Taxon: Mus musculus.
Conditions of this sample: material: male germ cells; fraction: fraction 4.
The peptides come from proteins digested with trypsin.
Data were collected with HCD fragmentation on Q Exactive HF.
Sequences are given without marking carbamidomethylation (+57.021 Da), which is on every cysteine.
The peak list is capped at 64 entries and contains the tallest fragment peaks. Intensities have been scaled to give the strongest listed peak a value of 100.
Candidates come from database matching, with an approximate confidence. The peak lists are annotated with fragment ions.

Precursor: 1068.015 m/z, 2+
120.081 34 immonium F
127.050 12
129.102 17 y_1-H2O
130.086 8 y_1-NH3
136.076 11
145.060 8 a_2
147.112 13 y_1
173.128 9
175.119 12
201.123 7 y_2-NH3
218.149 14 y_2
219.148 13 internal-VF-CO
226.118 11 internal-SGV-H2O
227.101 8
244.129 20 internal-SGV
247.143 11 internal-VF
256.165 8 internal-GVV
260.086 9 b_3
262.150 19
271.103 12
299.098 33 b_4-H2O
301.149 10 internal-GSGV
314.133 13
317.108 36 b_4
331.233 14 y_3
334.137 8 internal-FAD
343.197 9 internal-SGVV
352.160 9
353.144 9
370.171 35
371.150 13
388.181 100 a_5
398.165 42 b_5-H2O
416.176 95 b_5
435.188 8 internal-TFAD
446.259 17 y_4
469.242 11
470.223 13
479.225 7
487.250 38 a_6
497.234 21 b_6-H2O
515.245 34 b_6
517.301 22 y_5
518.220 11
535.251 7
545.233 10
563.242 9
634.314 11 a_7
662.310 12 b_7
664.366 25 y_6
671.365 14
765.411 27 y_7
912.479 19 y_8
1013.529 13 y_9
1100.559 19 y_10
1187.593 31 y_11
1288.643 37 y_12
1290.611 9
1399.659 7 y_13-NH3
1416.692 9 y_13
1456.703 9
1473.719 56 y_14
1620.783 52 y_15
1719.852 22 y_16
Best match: N[Deamidated]GSGVVFGQTSSTFTFADLAK (prob. 98%)
Bond coverage: 18 of 20
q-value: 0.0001
Species: Mus musculus
Observed mass: 2134.015 Da
Order taken from the database: N1-S3